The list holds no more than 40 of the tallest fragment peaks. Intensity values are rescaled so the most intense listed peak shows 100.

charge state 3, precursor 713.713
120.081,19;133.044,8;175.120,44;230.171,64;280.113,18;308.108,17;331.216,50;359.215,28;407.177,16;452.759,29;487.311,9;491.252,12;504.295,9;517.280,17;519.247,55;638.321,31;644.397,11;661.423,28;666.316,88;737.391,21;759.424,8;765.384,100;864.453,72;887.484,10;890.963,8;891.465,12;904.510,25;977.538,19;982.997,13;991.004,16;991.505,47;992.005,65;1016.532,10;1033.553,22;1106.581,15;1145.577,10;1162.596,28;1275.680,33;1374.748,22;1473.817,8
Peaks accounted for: 120.081 = imm(F) | 133.044 = imm(C(cam)) | 175.120 = y1 | 230.171 = tag ion | 280.113 = internal C[Carbamidomethyl]F-CO | 308.108 = internal C[Carbamidomethyl]F | 331.216 = y3²⁺ | 359.215 = b1 | 407.177 = internal C[Carbamidomethyl]FV | 452.759 = y6²⁺ | 487.311 = internal K[TMT6plex]E | 491.252 = a2 | 517.280 = y7²⁺ | 519.247 = b2 | 638.321 = a3 | 644.397 = y3-NH3 | 661.423 = y3 | 666.316 = b3 | 737.391 = a4 | 759.424 = y4-NH3 | 765.384 = b4 | 864.453 = b5 | 887.484 = y6-NH3 | 890.963 = y13²⁺ | 891.465 = y13²⁺ isotope | 904.510 = y6 | 977.538 = b6 | 1016.532 = y7-NH3 | 1033.553 = y7 | 1106.581 = b7 | 1145.577 = y8-NH3 | 1162.596 = y8 | 1275.680 = y9 | 1374.748 = y10 | 1473.817 = y11
Assignment: [TMT6plex]-EC[Carbamidomethyl]FVVLEEGADK[TMT6plex]ER
Confidence: secure
Runners-up: nothing close
Share of listed intensity explained: 87% | Bond coverage: 10 of 13 | Taxon: Desulfitobacterium hafniense

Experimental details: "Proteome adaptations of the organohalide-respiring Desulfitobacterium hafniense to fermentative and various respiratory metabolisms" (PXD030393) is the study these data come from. organism=Desulfitobacterium hafniense DCB-2. Sample conditions: strain: DCB-2; material: cells; extract: OFF-Gel peptide fraction; fraction: 01. Digestion was done with trypsin. For these measurements the instrument was Orbitrap Fusion Lumos and fragmentation was done by HCD.